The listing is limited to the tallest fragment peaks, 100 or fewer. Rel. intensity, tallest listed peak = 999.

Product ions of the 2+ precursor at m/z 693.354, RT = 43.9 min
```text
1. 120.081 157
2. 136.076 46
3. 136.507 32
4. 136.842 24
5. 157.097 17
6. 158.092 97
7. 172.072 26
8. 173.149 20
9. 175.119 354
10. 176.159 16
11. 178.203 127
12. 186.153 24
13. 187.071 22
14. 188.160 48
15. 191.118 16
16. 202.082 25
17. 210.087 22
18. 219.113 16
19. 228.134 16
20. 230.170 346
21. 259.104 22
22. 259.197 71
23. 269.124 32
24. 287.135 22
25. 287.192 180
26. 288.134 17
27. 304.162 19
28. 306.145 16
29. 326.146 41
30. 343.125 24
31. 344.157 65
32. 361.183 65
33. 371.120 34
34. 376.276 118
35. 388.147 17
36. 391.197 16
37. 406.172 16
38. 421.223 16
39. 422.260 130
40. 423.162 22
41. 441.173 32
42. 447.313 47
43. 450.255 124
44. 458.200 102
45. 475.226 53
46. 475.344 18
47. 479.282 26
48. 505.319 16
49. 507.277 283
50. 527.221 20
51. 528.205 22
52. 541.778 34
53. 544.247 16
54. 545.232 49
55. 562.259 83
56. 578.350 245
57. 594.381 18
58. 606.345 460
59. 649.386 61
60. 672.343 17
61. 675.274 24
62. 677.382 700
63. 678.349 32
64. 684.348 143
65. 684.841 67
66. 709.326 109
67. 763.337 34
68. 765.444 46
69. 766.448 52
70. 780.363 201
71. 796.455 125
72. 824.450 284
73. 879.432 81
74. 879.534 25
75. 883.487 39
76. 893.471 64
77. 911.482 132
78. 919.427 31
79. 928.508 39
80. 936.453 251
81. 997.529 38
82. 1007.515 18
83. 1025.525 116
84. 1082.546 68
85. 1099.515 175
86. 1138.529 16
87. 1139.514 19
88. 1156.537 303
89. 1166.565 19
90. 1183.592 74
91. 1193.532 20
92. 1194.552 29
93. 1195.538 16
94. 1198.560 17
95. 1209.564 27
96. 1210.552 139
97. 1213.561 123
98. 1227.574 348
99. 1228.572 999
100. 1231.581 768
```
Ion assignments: imm. F (120.081), imm. Y (136.076), int. GV (157.097), y1-NH3 (158.092), int. NG (172.072), y1 (175.119), int. GE (187.071), int. AF-CO (191.118), int. SN (202.082), int. AF (219.113), int. GVA (228.134), whole tag (230.170), int. SNG (259.104), a1 (259.197), y2-NH3 (287.135), b1 (287.192), int. AFS-H2O (288.134), y2 (304.162), int. AFS (306.145), y3-NH3 (344.157), y3 (361.183), int. SNGE (388.147), int. YGVA (391.197), int. FSNG (406.172), a2 (422.260), b2 (450.255), y4-NH3 (458.200), y4 (475.226), a3 (479.282), b3 (507.277), y5-H2O (544.247), y5-NH3 (545.232), y5 (562.259), a4 (578.350), b4 (606.345), a5 (649.386), b5 (677.382), parent-H2O 2+ (684.348), parent-NH3 2+ (684.841), y6 (709.326), y7-NH3 (763.337), y7 (780.363), a6 (796.455), b6 (824.450), y8 (879.432), a7 (883.487), b7-H2O (893.471), b7 (911.482), y9-NH3 (919.427), y9 (936.453), a8 (997.529), b8-H2O (1007.515), b8 (1025.525), b9 (1082.546), y10 (1099.515), b10-NH3 (1194.552)
Proposed peptide: [TMT6plex]-GYGVAFSNGER
Confidence in the match: 0.99
Theoretical neutral mass: 1384.6938 Da
Protein: Cytochrome P450 2A12 (Cyp2a12, P56593)

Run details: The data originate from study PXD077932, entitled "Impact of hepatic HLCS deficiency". Taxonomy: Mus musculus. Sample details: run type: fraction series; material: liver; genotype: Hlcs floxed; time: 24 h fasted; tmt mix: eGFP-injected control and iCre-injected Hlcs liver knockout; fraction: 14. Cleaved with trypsin. Recorded with HCD fragmentation (instrument: Orbitrap Fusion Lumos).